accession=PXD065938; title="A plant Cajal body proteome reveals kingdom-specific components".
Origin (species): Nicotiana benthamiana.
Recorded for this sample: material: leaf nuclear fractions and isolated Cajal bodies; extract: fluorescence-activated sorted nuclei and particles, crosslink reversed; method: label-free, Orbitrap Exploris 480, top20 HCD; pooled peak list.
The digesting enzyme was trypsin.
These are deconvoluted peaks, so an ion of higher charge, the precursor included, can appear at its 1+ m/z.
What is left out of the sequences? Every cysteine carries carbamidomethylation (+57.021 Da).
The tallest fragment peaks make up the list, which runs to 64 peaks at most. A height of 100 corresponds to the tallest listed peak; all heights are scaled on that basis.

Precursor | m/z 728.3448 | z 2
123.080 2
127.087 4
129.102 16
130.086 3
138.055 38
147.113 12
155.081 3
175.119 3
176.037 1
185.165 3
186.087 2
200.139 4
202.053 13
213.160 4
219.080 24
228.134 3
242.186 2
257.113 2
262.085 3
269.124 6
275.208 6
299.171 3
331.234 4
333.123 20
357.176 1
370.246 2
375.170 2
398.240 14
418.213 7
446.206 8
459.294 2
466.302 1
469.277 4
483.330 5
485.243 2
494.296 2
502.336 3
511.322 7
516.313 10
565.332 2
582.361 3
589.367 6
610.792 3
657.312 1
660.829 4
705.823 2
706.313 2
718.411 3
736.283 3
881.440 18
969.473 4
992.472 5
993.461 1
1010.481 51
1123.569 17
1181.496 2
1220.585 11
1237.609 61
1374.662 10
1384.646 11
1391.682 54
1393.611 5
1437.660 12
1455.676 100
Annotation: 147.113 (y1+); 275.208 (y2+); 502.336 (y4+); 589.367 (y5+); 718.411 (y6+); 881.440 (y7+); 1010.481 (y8+); 1123.569 (y9+); 1237.609 (y10+); 1384.646 (y11+); 219.080 (b2+); 333.123 (b3+); 446.206 (b4+); 129.102 (y1-H2O+); 130.086 (y1-NH3+); 992.472 (y8-H2O+); 993.461 (y8-NH3+); 1220.585 (y10-NH3+); 610.792 (y10-NH3++); 155.081 (b2-CH4SO+); 269.124 (b3-CH4SO+); 418.213 (a4+); 1455.676 (prec+); 200.139 (internal-NL-CO); 228.134 (internal-NL); 242.186 (internal-LK); 262.085 (internal-M[Oxidation]N); 357.176 (internal-NLE); 375.170 (internal-M[Oxidation]NL)
First choice: AM[Oxidation]NLEM[Dioxidation]ESNLKK
Match probability: 90%
Explained intensity: 64%; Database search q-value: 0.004; Measured neutral mass: 1454.675 Da